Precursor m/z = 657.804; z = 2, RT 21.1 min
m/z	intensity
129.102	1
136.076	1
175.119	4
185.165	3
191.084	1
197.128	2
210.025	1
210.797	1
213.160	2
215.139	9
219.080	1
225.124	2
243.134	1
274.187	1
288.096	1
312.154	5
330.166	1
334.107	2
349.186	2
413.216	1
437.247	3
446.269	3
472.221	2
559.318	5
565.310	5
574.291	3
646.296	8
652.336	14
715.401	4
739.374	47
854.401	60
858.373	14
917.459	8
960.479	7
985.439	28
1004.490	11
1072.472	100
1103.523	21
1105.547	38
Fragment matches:
1072.47  y9
854.40  y7
739.37  y6
985.44  y8
652.34  y5
215.14  a2
312.15  b3-H2O
565.31  y4
175.12  y1
437.25  y3
334.11  int. SMD
225.12  b2-H2O
191.08  int. SM-CO
274.19  y2
243.13  b2
219.08  int. SM
330.17  b3
136.08  imm. Y
Candidate peptides:
  ELSMDSSQYVR - 99%
Calculated monoisotopic mass: 1313.5922 Da
Explained intensity: 67%
Bond coverage: 9 of 10
Organism: Chlamydomonas reinhardtii
Neutral mass: 1313.593 Da

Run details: The sample analysed here came from Chlamydomonas reinhardtii. Conditions of this sample: material: cells, membrane-enriched pellet; treatment: control (UV-B blocked); time: 16 h; medium: High Salt Medium. Cleaved with trypsin. Spectra from Q Exactive HF.